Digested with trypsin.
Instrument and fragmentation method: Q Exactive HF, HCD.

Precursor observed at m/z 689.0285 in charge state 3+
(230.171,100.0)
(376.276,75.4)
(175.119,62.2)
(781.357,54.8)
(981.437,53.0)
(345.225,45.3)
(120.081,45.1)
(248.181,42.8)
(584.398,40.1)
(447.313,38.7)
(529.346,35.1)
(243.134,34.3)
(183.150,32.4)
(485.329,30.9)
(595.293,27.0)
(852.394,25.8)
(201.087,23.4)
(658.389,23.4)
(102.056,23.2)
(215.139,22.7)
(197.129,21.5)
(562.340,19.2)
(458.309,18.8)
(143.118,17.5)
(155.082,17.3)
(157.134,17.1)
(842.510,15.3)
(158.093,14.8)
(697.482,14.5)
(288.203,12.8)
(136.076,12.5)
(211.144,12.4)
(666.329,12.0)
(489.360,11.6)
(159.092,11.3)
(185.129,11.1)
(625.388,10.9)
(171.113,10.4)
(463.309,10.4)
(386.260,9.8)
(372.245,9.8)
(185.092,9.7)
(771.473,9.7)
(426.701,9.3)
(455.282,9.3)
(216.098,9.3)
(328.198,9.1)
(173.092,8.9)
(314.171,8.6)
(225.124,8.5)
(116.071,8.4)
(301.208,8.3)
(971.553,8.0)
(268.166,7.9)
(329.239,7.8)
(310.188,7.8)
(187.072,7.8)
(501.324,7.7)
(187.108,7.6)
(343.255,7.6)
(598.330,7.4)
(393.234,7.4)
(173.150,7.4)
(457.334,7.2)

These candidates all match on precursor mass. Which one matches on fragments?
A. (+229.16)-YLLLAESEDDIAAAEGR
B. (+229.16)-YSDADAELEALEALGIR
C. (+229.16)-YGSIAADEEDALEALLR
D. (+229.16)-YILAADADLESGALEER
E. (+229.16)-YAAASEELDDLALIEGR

The answer is B. Matched fragment ions of the b and y series: 2 for A, 15 for B, 3 for C, 3 for D and 4 for E.

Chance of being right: 99%
Labelled peaks: 230.171 (tag ion) | 175.119 (y1) | 781.357 (b5) | 981.437 (b7) | 345.225 (y3) | 529.346 (y5) | 595.293 (b3) | 852.394 (b6) | 658.389 (y6) | 102.056 (E immonium) | 458.309 (y4) | 842.510 (y8) | 158.093 (y1-NH3) | 288.203 (y2) | 136.076 (Y immonium) | 666.329 (b4) | 771.473 (y7) | 328.198 (y3-NH3) | 314.171 (int AEL) | 971.553 (y9) | 393.234 (b1)